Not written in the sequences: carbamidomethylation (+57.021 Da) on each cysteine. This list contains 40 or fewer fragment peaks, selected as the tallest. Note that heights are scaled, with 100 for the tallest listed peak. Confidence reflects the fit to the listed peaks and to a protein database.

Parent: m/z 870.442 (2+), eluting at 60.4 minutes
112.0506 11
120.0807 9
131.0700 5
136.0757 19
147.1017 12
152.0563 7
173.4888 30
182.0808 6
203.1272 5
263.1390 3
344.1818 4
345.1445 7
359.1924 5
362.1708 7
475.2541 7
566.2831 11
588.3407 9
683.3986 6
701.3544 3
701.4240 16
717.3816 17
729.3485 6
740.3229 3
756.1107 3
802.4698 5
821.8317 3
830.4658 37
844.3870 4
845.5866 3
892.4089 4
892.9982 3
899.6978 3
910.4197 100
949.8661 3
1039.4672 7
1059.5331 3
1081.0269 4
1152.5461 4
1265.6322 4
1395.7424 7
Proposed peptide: FDVILLEPPLEEYY
Reliability: firm
Calculated monoisotopic mass: 1738.8706 Da
Intensity explained: 65%
Backbone bonds with an ion: 7 of 13
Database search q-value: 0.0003
Specificity: one end was not made by the enzyme
Labelled peaks: imm F = 120.0807 | imm Y = 136.0757 | y1 = 182.0808 | y2 = 345.1445 | b3 = 362.1708 | b4 = 475.2541 | internal PPLEE = 566.2831 | b5 = 588.3407 | b6 = 701.4240 | internal PPLEEY = 729.3485 | a7 = 802.4698 | b7 = 830.4658 | y7-H2O = 892.4089 | y7 = 910.4197 | y8 = 1039.4672 | y9 = 1152.5461 | y10 = 1265.6322 | b12 = 1395.7424

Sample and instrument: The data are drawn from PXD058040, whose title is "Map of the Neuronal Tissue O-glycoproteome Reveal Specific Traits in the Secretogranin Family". This sample is of Homo sapiens origin. Sample details: strain: SH-SY5Y; material: conditioned culture medium (secretome); genotype: wild type; medium: serum-free RPMI. enzyme=trypsin. Note that the data were acquired on Orbitrap Fusion with HCD fragmentation.